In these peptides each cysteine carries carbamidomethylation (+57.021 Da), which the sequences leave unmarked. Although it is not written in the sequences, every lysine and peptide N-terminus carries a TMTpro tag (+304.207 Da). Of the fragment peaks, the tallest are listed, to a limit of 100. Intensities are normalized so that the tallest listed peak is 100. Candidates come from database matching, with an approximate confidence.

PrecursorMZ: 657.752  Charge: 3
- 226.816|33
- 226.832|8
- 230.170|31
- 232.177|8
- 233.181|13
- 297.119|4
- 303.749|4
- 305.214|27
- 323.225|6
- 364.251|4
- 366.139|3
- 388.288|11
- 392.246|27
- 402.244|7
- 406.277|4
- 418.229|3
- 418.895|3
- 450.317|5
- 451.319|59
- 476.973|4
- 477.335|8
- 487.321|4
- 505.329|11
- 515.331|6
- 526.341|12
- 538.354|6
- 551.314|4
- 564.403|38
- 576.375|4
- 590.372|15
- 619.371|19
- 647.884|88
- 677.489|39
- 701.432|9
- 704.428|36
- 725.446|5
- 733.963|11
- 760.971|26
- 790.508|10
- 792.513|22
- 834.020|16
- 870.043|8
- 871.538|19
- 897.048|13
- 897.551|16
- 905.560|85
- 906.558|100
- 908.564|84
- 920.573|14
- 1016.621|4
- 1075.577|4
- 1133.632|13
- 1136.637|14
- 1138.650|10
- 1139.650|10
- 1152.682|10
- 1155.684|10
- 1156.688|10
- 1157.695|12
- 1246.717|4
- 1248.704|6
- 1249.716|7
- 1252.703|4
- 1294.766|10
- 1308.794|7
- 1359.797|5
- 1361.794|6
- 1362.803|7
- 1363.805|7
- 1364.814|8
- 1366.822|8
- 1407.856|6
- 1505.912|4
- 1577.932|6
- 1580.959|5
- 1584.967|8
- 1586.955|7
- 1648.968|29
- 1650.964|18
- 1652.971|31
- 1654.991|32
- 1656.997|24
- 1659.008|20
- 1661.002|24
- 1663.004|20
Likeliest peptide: SINKQDIIK (prob. 99%)
Molecular formula: C70[13C]21H158N16[15N]6O24 | Source protein: Peptidase, M16 family (Bd1078, Q6MNZ4) | Position in protein: 212-220 | Organism: Bdellovibrio bacteriovorus | Observed mass: 1970.234 Da
Fragment matches:
451.319: y(1)
564.403: y(2)
677.489: y(3)
792.513: y(4)
920.573: y(5)
733.963: y(7) 2+
790.508: y(8) 2+
392.246: b(1)
505.329: b(2)
619.371: b(3)
526.341: b(4) 2+
590.372: b(5) 2+
1294.766: b(6)
647.884: b(6) 2+
1407.856: b(7)
704.428: b(7) 2+
760.971: b(8) 2+
725.446: y(7)-NH3 2+
487.321: b(2)-H2O
364.251: a(1)
477.335: a(2)
305.214: intact tag

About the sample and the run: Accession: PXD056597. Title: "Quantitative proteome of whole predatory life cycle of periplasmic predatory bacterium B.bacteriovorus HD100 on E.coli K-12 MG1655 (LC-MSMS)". This one is from Bdellovibrio bacteriovorus HD100. Digestion enzyme: trypsin. The mass spectrometer was Orbitrap Fusion Lumos.